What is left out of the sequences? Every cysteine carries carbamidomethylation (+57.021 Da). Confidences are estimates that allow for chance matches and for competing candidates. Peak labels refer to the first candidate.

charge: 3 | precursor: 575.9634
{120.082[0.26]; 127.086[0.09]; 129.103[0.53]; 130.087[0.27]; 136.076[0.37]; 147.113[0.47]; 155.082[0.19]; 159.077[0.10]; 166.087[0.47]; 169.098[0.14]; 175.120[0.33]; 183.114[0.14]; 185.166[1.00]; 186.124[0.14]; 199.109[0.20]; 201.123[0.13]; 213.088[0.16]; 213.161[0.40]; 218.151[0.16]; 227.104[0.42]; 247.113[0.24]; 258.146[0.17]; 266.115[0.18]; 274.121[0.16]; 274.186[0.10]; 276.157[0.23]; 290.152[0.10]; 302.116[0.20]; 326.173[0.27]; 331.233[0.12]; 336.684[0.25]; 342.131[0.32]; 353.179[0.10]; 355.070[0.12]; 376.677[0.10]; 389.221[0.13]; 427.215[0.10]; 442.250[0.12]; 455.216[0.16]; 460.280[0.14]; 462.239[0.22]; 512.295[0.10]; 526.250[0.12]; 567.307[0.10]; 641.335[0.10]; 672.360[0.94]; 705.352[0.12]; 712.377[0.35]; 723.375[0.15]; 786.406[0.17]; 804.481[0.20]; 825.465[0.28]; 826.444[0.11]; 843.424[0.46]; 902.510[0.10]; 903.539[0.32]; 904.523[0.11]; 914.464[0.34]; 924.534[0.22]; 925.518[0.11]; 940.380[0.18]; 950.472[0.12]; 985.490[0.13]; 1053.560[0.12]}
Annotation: 129.103 is y1-H2O, 130.087 is y1-NH3, 147.113 is y1, 185.166 is a2, 201.123 is y2-NH3, 213.161 is b2, 218.151 is y2, 331.233 is y3, 336.684 is y6++, 342.131 is PDE internal, 455.216 is PDEI internal, 460.280 is y4, 526.250 is PDEIA internal, 672.360 is y6, 723.375 is b8-H2O, 786.406 is y7, 843.424 is y8, 914.464 is y9, 985.490 is y10
Candidate peptides:
- IVEGPASSAAGNPDEIAK [99%]
Modified residues: none
Theoretical neutral mass: 1724.8581 Da
Mass error: +5.9 ppm
Share of listed intensity explained: 43%
Bonds covered: 10 of 17
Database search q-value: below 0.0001

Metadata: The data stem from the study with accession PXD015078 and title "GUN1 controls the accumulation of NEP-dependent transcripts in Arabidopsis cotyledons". The sample is from Arabidopsis thaliana. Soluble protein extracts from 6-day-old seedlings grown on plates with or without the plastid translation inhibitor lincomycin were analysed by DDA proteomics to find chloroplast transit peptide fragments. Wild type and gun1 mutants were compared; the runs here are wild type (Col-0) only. Recorded for this sample: strain: Col-0; genotype: wild type; material: seedlings (cotyledons); treatment: none (no lincomycin); time: 6 days after sowing; extract: soluble protein fraction. The peptides come from proteins digested with trypsin. Measurements were performed with Q Exactive as the instrument.